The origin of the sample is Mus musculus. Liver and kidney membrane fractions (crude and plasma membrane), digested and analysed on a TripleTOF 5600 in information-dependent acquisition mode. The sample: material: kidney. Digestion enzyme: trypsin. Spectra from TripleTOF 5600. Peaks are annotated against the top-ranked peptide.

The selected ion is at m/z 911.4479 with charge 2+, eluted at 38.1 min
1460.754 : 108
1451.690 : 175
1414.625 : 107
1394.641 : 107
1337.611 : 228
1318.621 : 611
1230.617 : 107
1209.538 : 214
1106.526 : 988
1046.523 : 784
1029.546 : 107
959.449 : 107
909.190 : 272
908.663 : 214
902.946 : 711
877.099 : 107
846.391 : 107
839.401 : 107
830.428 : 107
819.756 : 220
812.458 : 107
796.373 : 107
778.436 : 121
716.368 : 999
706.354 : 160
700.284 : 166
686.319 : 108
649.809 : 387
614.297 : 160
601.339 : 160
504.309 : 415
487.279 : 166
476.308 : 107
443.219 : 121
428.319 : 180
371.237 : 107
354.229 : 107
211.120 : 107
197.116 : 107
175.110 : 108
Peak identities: 371.237: y3 +PVR, 830.428: y8, 959.449: y9 +E, 1106.526: y10 +F, 1318.621: y12 +PD, 601.339: b5, 716.368: b6 +D, 1337.611: b12, 211.120: b2-NH3, 902.946: prec-NH3++
Best match: RAYLPDFESGSNNPVR
Chance of being right: 90%
Not ruled out: none in contention
Elemental formula: C79H120N24O26 | Theoretical neutral mass: 1820.8806 Da | Mass error: +0.4 ppm | Matched intensity: 43% | From protein: Low-density lipoprotein receptor-related protein 2 (Lrp2, A2ARV4) | Residues: 4119-4134 | Species: Mus musculus | Observed mass: 1820.881 Da